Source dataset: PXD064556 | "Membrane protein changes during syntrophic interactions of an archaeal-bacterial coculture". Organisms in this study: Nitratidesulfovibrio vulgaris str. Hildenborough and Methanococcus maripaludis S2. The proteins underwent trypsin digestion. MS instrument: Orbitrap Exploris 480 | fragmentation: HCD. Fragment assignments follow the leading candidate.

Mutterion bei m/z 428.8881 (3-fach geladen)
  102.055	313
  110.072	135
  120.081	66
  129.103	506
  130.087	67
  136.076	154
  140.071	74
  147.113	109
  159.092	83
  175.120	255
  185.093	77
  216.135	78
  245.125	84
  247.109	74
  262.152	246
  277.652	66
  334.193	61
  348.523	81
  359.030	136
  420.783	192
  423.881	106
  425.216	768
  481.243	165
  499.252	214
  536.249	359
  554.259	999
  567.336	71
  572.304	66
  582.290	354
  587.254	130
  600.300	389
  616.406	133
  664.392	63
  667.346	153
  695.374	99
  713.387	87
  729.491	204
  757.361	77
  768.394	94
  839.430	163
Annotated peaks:
  175.120 y1 +R
  262.152 y2 +S
  425.216 y3 +Y
  554.259 y4 +E
  667.346 y5 +I
  768.394 y6 +T
  839.430 y7 +A
  245.125 y2-NH3
  536.249 y4-H2O
  499.252 b5-H2O
  600.300 b6-H2O
  713.387 b7-H2O
  102.055 a1
  216.135 SK internal
  136.076 immonium Y
Putative IDs:
- ETSKATIEYSR	99%
Monoisotopic mass: 1283.6357 Da | Precursor error: +5.2 ppm | Matched intensity: 58% | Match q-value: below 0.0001 | Taxon: Nitratidesulfovibrio vulgaris | Measured neutral mass: 1283.642 Da | Residues the ladder does not order: E1-K4